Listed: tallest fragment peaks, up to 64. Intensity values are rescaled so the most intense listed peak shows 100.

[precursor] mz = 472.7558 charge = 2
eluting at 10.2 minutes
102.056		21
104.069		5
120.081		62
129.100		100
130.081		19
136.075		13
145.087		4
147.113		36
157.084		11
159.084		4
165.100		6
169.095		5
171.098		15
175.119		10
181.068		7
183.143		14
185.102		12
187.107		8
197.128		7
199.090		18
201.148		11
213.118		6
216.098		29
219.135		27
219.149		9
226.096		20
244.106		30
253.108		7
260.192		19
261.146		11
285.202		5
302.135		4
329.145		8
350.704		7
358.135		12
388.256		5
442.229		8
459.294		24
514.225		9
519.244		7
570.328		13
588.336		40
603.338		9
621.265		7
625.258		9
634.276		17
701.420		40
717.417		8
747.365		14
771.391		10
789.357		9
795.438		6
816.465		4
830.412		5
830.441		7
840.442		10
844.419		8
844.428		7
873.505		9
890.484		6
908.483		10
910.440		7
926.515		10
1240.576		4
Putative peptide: NELEAQLK [high, 99%]
Modified residues: none
Molecular formula: C40H69N11O15
Error: -0.4 ppm
Intensity explained: 25%
Cleavages seen: 5 of 7
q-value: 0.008
Measured neutral mass: 943.497 Da
Order not fixed by the main ion series: N1-E2, Q6-L7
Interpreted peaks:
102.056	imm. E
147.113	y1
216.098	a2
329.145	EAQ internal
388.256	y3
442.229	LEAQ internal
459.294	y4
570.328	y5-H2O
588.336	y5
701.420	y6

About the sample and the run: The protease used was trypsin.